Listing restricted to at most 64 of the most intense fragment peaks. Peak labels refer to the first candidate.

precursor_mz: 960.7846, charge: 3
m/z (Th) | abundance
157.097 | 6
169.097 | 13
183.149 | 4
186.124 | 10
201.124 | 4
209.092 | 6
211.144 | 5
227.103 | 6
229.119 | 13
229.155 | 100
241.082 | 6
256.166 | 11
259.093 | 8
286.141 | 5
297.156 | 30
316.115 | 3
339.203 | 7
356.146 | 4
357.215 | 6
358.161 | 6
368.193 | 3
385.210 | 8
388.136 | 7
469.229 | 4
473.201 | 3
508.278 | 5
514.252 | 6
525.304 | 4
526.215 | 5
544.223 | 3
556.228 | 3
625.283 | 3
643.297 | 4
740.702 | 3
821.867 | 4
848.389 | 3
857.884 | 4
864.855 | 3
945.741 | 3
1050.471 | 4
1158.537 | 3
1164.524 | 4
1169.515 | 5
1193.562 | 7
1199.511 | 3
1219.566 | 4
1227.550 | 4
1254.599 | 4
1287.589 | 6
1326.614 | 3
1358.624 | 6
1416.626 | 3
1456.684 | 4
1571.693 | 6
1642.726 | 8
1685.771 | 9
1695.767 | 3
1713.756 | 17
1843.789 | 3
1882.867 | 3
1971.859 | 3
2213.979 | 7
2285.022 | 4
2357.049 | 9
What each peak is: {"y2+": 229.155, "internal PAQ": 297.156, "b3+": 256.166, "b4+": 385.210, "internal EEE": 388.136, "y3-H2O+": 339.203, "b20+": 2213.979, "internal VEE": 358.161, "b2+": 157.097, "y3+": 357.215, "b5+": 514.252, "b22-H2O++": 1169.515, "y2-H2O+": 211.144, "y5-NH3+": 508.278, "y5+": 525.304, "internal EEP": 356.146, "b6+": 643.297, "b21+": 2285.022, "b6-H2O+": 625.283, "internal PEEAE": 556.228, "b12+": 1326.614, "internal APAQ": 368.193, "internal EAD": 316.115}
Ranking:
1. GVVEEEPEEAEKVREADSDDAAPAQPL (0.90)
Modified residues: none
Elemental formula: C120H190N32O50
Error: +0.4 ppm
Cleavages seen: 11 of 26
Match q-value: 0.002
Measured neutral mass: 2879.332 Da
Residues whose order the peaks leave open: G1-V2, P7-K12, V13-D20, P23-A24, P26-L27

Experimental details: The sample was taken from Caenorhabditis elegans. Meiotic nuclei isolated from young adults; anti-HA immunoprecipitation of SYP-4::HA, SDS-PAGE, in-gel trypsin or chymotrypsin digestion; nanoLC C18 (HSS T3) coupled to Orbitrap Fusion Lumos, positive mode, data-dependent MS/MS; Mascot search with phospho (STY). Recorded for this sample: strain: syp-4::ha(ie29); gfp::cosa-1(meIs8); genotype: HA-tagged SYP-4, GFP-tagged COSA-1; material: meiotic nuclei from germline; time: young adult (48 hours after L1); medium: peptone-enriched nematode growth medium with E. coli OP50; treatment: bait: anti-HA antibody (SYP-4::HA); extract: anti-HA immunoprecipitation, in-gel digestion. Peptides were generated by digestion with chymotrypsin.